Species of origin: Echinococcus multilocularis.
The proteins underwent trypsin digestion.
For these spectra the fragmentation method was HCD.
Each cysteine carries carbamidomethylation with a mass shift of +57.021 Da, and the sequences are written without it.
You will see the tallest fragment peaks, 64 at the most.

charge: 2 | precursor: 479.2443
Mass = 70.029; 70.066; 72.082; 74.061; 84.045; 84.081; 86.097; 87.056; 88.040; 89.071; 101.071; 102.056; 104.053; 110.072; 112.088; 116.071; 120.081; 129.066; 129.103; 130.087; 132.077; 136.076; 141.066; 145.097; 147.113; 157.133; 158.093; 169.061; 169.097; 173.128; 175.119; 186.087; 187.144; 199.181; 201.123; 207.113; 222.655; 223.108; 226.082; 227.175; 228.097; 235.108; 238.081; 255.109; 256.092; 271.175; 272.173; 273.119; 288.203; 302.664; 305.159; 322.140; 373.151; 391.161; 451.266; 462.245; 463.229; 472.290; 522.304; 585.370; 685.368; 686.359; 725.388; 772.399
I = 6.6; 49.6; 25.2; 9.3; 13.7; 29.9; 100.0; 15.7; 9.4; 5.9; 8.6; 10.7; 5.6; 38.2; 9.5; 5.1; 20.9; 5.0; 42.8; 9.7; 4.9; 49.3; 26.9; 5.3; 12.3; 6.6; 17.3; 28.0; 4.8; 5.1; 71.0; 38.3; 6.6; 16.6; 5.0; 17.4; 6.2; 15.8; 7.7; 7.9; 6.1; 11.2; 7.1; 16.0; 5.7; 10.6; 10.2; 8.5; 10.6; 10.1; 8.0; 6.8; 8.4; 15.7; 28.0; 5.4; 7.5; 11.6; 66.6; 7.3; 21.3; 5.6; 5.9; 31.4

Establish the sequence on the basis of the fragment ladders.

The 2+ precursor at m/z 479.2443 corresponds to a neutral mass of 956.474 Da.

Reading from the C-terminal end, the y series starts at water plus a proton (19.018):
y1 175.119: +156.101 = R
y2 288.203: +113.084 = L/I
y3 451.266: +163.063 = Y
y4 522.304: +71.038 = A
y5 685.368: +163.064 = Y
y6 772.399: +87.031 = S
Subtracting the last y ion from MH+: 185.08 = a mass that would fit A + N, or G + Q

b ions, from the N-terminus, starting at a proton (1.007):
b2 186.087: +185.080 = a mass that would fit A + N, or G + Q
b3 273.119: +87.032 = S

These steps get as far as <185.080>SYAYLR, leaving the gaps open. I and L are not distinguished.

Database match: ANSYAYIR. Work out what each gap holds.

Gap 185.080 -> AN (185.080)
Calculated mass 956.472 Da; observed 956.474 Da.

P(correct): 99%
Ions assigned: 86.097 = immonium L/I, 87.056 = immonium N, 112.088 = immonium R-NH3, 136.076 = immonium Y, 158.093 = a2, 169.061 = b2-NH3, 175.119 = y1, 186.087 = b2, 207.113 = internal YA-CO, 235.108 = internal YA, 255.109 = b3-H2O, 256.092 = b3-NH3, 271.175 = y2-NH3, 273.119 = b3, 288.203 = y2, 322.140 = internal SYA, 451.266 = y3, 522.304 = y4, 685.368 = y5, 772.399 = y6